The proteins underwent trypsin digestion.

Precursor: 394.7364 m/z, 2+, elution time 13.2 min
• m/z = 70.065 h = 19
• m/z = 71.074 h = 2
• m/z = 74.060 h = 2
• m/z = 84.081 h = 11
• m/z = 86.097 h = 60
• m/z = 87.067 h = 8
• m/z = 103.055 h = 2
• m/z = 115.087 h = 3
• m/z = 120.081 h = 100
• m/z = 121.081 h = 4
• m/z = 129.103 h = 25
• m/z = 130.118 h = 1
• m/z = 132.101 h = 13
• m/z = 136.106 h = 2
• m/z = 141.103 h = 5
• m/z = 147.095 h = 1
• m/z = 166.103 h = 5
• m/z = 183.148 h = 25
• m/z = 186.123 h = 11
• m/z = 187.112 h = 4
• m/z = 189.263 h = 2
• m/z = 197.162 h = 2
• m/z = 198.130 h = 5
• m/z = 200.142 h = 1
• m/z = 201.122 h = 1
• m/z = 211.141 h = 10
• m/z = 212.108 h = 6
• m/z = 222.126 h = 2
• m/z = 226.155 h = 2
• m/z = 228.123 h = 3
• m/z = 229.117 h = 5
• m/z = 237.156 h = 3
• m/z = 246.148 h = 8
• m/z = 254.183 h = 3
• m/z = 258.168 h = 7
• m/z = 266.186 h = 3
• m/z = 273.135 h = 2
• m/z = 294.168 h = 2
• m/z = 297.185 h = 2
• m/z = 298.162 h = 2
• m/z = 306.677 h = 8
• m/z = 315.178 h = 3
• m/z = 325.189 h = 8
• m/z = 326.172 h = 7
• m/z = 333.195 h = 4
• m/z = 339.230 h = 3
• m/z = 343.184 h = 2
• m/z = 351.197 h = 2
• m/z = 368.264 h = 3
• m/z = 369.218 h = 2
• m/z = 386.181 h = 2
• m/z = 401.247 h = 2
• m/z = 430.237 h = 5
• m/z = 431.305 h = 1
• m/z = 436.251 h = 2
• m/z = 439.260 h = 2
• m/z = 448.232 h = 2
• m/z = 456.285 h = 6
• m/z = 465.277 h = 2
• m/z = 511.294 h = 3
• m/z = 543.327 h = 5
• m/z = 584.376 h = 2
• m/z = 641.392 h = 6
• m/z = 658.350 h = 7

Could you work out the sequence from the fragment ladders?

Since the precursor at m/z 394.7364 has charge 2+, its neutral mass is 787.458 Da.

The y series goes from the C-terminus, and its starting value is water plus a proton (19.018):
y1 132.101: +113.083 = L/I
y2 246.148: +114.047 = N
y4 456.285: +210.137 = tentatively L/I + P, order unknown
y5 584.376: +128.091 = K
y6 641.392: +57.016 = G
Last y -> MH+ (whole peptide): 147.07 = F

The b ladder begins at 1.007 (a proton) and is read from the N-terminus:
b(n) 333.195: +332.188 = unidentified residues
b(n) 430.237: +97.042 = P
b(n) 543.327: +113.090 = L/I
Last b ion to whole peptide (MH+, less water): 227.13 = tentatively A + R, or L/I + N, or Q + V, order unknown

Peptide matched to the spectrum: FGKPINL, computed mass 787.459 Da. Telling L from I takes more than these masses.

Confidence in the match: near certain, 99%
Annotation: 70.065 is immonium P | 84.081 is immonium K-NH3 | 86.097 is immonium L/I | 120.081 is immonium F | 132.101 is y1+ | 183.148 is int PI-CO | 186.123 is int GK | 211.141 is int PI | 226.155 is int KP | 229.117 is y2-NH3+ | 246.148 is y2+ | 315.178 is b3-H2O+ | 325.189 is int PIN | 333.195 is b3+ | 430.237 is b4+ | 439.260 is y4-NH3+ | 456.285 is y4+ | 543.327 is b5+ | 584.376 is y5+ | 641.392 is y6+